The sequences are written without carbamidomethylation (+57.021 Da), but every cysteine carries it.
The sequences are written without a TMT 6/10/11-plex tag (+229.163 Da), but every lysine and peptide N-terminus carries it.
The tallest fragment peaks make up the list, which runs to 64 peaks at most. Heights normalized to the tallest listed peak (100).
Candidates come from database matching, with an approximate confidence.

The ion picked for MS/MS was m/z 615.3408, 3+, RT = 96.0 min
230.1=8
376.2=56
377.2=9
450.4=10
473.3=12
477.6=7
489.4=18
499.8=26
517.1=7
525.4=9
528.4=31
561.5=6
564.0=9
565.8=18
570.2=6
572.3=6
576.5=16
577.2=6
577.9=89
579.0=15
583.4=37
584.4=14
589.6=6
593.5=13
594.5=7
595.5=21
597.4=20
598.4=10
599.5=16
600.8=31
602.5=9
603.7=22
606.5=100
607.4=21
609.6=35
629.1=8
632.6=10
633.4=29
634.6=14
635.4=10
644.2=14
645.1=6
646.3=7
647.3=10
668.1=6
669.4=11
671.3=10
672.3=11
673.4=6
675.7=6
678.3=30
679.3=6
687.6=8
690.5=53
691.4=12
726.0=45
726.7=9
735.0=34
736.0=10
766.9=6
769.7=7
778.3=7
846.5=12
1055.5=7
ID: HSSWGDVGVGGSLK
Estimated confidence: high
Close rivals: none
Elemental formula: C76[13C]8H132N20[15N]2O24; Theoretical neutral mass: 1842.9994 Da; Intensity explained: 58%; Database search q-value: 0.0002; Taxon: Homo sapiens; Residues the ladder does not order: H1-D6
Matched peaks:
230.1=8 ?
376.2=56 y(1)
377.2=9 y(1) M+1
450.4=10 b(6)^2
473.3=12 y(8)^2
477.6=7 ?
489.4=18 y(2)
499.8=26 b(7)^2
517.1=7 ?
525.4=9 ?
528.4=31 b(8)^2
561.5=6 ?
564.0=9 ?
565.8=18 ?
570.2=6 ?
572.3=6 ?
576.5=16 y(3)
577.2=6 ?
577.9=89 b(9)^2
579.0=15 ?
583.4=37 ?
584.4=14 ?
589.6=6 ?
593.5=13 ?
594.5=7 ?
595.5=21 ?
597.4=20 b(10)-18^2
598.4=10 ?
599.5=16 ?
600.8=31 ?
602.5=9 ?
603.7=22 ?
606.5=100 b(10)^2
607.4=21 ?
609.6=35 prec-18^3
629.1=8 ?
632.6=10 ?
633.4=29 y(4)
634.6=14 ?
635.4=10 ?
644.2=14 ?
645.1=6 ?
646.3=7 ?
647.3=10 ?
668.1=6 ?
669.4=11 b(12)-18^2
671.3=10 ?
672.3=11 ?
673.4=6 ?
675.7=6 ?
678.3=30 b(12)^2
679.3=6 ?
687.6=8 ?
690.5=53 y(5)
691.4=12 y(5) M+1
726.0=45 b(13)-18^2
726.7=9 ?
735.0=34 b(13)^2
736.0=10 ?
766.9=6 ?
769.7=7 ?
778.3=7 ?
846.5=12 y(7)
1055.5=7 b(8)

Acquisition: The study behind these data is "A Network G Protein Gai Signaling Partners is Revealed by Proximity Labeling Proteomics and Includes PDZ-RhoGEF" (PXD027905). Taxonomy: Homo sapiens. The proteins had been digested by trypsin. Note that the data were acquired on Orbitrap Fusion with CID fragmentation. Low-resolution MS/MS; allow 0.5 m/z on fragment masses.